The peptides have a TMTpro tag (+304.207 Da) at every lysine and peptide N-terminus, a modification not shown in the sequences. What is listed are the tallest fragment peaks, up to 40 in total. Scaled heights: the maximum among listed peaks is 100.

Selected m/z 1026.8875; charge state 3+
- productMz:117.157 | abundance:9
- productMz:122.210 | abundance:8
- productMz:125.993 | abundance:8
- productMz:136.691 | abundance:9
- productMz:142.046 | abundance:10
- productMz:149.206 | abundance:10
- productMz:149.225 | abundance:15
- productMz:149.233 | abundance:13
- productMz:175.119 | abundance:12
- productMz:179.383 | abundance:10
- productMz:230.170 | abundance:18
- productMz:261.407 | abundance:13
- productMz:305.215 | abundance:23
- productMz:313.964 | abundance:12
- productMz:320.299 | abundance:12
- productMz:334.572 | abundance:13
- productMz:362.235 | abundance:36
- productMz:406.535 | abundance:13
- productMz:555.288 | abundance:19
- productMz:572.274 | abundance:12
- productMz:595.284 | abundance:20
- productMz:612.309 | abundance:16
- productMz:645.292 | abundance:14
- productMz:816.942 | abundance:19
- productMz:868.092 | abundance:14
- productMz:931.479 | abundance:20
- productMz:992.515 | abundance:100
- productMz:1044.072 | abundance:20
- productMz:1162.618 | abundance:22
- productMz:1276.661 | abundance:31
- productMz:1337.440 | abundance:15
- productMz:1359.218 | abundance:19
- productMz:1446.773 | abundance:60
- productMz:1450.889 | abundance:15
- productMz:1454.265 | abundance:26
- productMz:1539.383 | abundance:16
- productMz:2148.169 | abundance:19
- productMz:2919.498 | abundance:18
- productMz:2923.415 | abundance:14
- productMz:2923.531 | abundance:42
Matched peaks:
175.119  y1
305.215  cleaved tag
362.235  b1
555.288  y5
595.284  y6-NH3
612.309  y6
816.942  b12++
931.479  b8
992.515  y10
1044.072  b17++
1162.618  y12
1276.661  y13
1359.218  y26++
1446.773  y15
2148.169  y19
Ranking: {"GPP(ox)GSAGSPGKDGLNGLP(ox)GPIGP(ox)P(ox)GPR": "15%", "GPP(ox)GSAGSPGKDGLNGLP(ox)GPIGPP(ox)GP(ox)R": "15%", "none of these": "70%"}
The fragments leave the site open.

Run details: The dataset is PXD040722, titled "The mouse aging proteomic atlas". Origin (species): Mus musculus. Sample conditions: strain: C57BL/6J; genotype: wild type; mixed in run: ages 6, 15, 24 and 30 months. The digest was prepared with trypsin. Note that the instrument was Orbitrap Fusion Lumos.